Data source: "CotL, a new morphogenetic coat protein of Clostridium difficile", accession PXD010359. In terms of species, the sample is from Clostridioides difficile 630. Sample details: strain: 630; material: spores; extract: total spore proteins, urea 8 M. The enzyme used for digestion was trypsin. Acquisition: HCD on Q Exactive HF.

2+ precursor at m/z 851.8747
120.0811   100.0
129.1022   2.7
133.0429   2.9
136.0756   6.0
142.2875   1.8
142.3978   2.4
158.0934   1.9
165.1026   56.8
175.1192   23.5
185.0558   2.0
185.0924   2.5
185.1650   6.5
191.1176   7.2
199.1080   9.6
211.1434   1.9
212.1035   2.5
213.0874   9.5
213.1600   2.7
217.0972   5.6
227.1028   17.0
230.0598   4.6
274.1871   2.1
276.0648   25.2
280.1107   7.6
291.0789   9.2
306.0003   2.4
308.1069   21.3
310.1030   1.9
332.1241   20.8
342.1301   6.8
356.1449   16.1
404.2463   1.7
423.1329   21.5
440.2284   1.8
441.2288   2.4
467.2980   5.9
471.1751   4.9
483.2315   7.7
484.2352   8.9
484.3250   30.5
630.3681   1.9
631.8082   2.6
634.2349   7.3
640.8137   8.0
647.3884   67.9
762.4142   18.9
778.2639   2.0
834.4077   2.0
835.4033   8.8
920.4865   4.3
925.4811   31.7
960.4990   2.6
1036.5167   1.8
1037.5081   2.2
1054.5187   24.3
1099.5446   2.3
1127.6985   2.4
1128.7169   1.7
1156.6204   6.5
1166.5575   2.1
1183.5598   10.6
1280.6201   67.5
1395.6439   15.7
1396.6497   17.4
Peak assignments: 175.1192 y1 +R; 274.1871 y2 +V; 484.3250 y4 +PL; 647.3884 y5 +Y; 762.4142 y6 +D; 925.4811 y7 +Y; 1054.5187 y8 +E; 1183.5598 y9 +E; 1280.6201 y10 +P; 640.8137 y10++; 1395.6439 y11 +D; 308.1069 b2 +FC[Carbamidomethyl]; 423.1329 b3 +D; 778.2639 b6 +PEE; 158.0934 y1-NH3; 467.2980 y4-NH3; 630.3681 y5-NH3; 1036.5167 y8-H2O; 1037.5081 y8-NH3; 631.8082 y10-H2O++; 280.1107 a2; 185.0924 DP-CO internal; 185.1650 LV-CO internal; 199.1080 PE-CO internal; 211.1434 PL internal; 213.0874 DP internal; 213.1600 LV internal; 227.1028 PE internal; 276.0648 C[Carbamidomethyl]D internal; 342.1301 DPE internal; 356.1449 PEE internal; 471.1751 DPEE internal; 634.2349 PEEYD internal; 120.0811 immonium F; 133.0429 immonium C(cam); 136.0756 immonium Y; 1396.6497 y11 isotope
Leading candidate: FC[Carbamidomethyl]DPEEYDYPLVR - 0.99
Elemental formula: C77H107N17O25S
Calculated monoisotopic mass: 1701.7345 Da
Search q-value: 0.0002
Protein: (R)-2-hydroxyisocaproyl-CoA dehydratase beta subunit (hadC, Q5U923)
Location: 324-336
Organism: Clostridioides difficile
Observed mass: 1701.735 Da